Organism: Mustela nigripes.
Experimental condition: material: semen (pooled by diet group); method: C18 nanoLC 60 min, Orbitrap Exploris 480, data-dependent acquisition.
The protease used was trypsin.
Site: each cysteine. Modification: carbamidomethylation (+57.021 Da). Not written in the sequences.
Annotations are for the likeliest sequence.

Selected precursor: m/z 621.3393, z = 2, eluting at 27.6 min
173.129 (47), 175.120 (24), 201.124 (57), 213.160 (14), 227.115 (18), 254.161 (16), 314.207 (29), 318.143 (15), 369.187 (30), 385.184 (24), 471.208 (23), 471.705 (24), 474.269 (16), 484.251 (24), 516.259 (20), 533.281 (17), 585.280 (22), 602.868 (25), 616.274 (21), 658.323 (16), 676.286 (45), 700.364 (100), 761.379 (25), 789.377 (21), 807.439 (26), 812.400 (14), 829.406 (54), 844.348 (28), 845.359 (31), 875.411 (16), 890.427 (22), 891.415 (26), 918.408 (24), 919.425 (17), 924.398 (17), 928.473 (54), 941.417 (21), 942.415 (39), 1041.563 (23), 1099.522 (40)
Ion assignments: y6 at 700.364, b2 at 201.124, y8 at 928.473, y7 at 829.406, a2 at 173.129, b3 at 314.207, y1 at 175.120, y9 at 1041.563, y4 at 474.269
Assignment: SLLVEPEGIER
Conf.: 99%
Mods: none
Calculated monoisotopic mass: 1240.6663 Da
Precursor error: -1.8 ppm
Share of listed intensity explained: 36%
Backbone bonds with an ion: 6 of 10
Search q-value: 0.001
Precursor neutral mass: 1240.664 Da